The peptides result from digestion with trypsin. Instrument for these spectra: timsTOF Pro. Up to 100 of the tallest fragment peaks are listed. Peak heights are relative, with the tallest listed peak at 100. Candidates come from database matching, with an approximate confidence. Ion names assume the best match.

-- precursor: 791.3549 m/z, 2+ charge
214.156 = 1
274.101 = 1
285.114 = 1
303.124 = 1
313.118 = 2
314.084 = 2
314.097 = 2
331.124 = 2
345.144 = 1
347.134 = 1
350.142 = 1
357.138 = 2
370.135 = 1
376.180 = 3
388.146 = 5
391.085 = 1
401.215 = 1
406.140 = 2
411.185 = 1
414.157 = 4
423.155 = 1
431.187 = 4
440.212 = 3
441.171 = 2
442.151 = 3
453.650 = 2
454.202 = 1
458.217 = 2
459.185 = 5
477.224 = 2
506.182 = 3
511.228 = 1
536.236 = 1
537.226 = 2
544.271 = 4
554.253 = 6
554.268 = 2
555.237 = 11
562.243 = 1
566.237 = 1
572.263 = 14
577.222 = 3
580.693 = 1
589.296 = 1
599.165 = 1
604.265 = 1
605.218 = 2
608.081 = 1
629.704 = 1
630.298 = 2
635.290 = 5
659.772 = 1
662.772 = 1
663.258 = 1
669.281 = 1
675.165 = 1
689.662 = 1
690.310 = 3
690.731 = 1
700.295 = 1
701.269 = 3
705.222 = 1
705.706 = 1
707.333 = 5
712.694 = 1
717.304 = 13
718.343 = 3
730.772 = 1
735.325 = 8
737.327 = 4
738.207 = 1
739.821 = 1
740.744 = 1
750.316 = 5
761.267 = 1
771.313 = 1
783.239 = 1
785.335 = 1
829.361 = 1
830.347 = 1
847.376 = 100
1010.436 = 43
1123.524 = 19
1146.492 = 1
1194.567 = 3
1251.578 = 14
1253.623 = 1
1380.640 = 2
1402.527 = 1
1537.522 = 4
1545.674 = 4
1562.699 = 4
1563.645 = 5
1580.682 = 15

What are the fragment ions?
376.180 y4 | 477.224 y5 +T | 635.290 y7 +GT | 750.316 y8 +D | 847.376 y9 +P | 1010.436 y10 +Y | 1123.524 y11 +L | 1194.567 y12 +A | 1251.578 y13 +G | 1380.640 y14 +E | 331.124 b3 +NSE | 388.146 b4 +G | 459.185 b5 +A | 572.263 b6 +L | 735.325 b7 +Y | 829.361 y9-18 | 830.347 y9-17 | 313.118 b3-18 | 314.097 b3-17 | 370.135 b4-18 | 441.171 b5-18 | 442.151 b5-17 | 554.253 b6-18 | 555.237 b6-17 | 717.304 b7-18 | 303.124 a3 | 431.187 a5 | 544.271 a6 | 707.333 a7 | 274.101 internal SEG

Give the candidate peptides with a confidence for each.
NSEGALYPDGTTGGDK
Reliability: almost certain, 99%

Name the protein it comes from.
ferroxidase (LOC113115414, A0A6P6QZH7, Carassius auratus), residues 133 to 148.